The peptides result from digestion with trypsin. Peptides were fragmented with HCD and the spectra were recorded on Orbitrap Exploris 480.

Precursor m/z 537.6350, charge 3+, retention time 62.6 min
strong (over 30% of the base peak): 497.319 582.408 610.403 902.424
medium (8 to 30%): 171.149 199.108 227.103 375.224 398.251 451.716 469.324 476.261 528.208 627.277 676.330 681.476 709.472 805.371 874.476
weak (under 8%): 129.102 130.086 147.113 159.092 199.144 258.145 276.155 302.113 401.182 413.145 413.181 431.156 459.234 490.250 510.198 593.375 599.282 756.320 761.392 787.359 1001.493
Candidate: RGIAVIVPEWDVEK - almost certain, 99%
Modified residues: none; Formula: C74H119N19O21; Calculated mass: 1609.8828 Da; Precursor mass error: +0.2 ppm; Backbone bonds with an ion: 10 of 13; Neutral mass: 1609.883 Da
Ions assigned:
  129.102 y(1)-H2O
  130.086 y(1)-NH3
  147.113 y(1)
  159.092 imm. W
  199.108 int PE-CO
  227.103 int PE
  258.145 y(2)-H2O
  276.155 y(2)
  302.113 int WD
  375.224 y(3)
  398.251 b(4)
  401.182 int WDV
  413.145 int EWD-H2O
  413.181 int PEW
  431.156 int EWD
  451.716 y(7)++
  469.324 a(5)
  490.250 y(4)
  497.319 b(5)
  528.208 int PEWD
  582.408 a(6)
  593.375 b(6)-NH3
  610.403 b(6)
  627.277 int PEWDV
  676.330 y(5)
  681.476 a(7)
  709.472 b(7)
  756.320 int PEWDVE
  787.359 y(6)-H2O
  805.371 y(6)
  902.424 y(7)
  1001.493 y(8)